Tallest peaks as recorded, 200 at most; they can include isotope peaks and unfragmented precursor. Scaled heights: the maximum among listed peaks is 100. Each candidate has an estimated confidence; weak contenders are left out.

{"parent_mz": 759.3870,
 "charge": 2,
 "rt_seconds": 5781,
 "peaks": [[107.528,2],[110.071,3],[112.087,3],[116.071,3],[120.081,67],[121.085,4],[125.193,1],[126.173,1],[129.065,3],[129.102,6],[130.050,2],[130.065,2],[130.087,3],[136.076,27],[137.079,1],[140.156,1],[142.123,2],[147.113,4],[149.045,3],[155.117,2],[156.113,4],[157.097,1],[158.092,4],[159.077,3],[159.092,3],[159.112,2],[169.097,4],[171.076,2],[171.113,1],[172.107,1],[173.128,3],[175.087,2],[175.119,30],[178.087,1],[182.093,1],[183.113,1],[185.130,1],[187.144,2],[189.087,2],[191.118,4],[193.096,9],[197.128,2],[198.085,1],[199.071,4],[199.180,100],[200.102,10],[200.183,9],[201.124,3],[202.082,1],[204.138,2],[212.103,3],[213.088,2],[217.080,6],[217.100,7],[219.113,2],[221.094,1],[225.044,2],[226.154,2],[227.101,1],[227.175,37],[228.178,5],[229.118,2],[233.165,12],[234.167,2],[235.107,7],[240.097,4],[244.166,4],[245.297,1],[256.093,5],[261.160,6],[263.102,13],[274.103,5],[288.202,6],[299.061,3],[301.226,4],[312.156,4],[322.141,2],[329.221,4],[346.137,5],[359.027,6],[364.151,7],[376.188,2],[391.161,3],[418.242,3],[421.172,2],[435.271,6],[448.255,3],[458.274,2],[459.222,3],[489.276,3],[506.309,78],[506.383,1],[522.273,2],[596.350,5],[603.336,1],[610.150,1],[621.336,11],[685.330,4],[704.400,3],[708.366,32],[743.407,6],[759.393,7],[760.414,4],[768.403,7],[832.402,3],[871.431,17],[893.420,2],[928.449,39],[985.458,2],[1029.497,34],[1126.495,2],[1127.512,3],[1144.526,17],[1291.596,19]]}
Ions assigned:
immonium R-NH3 112.087
immonium F 120.081
immonium F 13C 121.085
immonium Y 136.076
immonium Y 13C 137.079
y1-NH3 158.092
internal TG 159.077
y1 175.119
internal DT-CO 189.087
internal AF-CO 191.118
internal GY-CO 193.096
internal DT-H2O 199.071
a2 199.180
a2 13C 200.183
internal DT 217.080
internal AF 219.113
internal GY 221.094
b2 227.175
b2 13C 228.178
internal LF-CO 233.165
internal LF-CO 13C 234.167
internal FD-CO 235.107
internal DTG-H2O 256.093
internal LF 261.160
internal FD 263.102
internal DTG 274.103
y2 288.202
internal TGY 322.141
internal FDT-H2O 346.137
internal FDT 364.151
internal LFD 376.188
y3-NH3 418.242
internal FDTG 421.172
y3 435.271
y4 506.309
y5 621.336
y6 708.366
y7 871.431
y8 928.449
y9 1029.497
y10 1144.526
y11 1291.596
Candidate: ILFDTGYSDAFIR [0.99]
Modified residues: none; Theoretical neutral mass: 1516.7562 Da; Share of listed intensity explained: 76%; Bonds covered: 11 of 12; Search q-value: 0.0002; Species: Priestia megaterium; Order taken from the database: none

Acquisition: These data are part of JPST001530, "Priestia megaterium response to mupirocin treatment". The analysed material came from Priestia megaterium NBRC 15308 = ATCC 14581. Experimental condition: strain: NBRC 15308 (ATCC 14581). Protein digestion was performed with trypsin. The spectra were recorded on Q Exactive.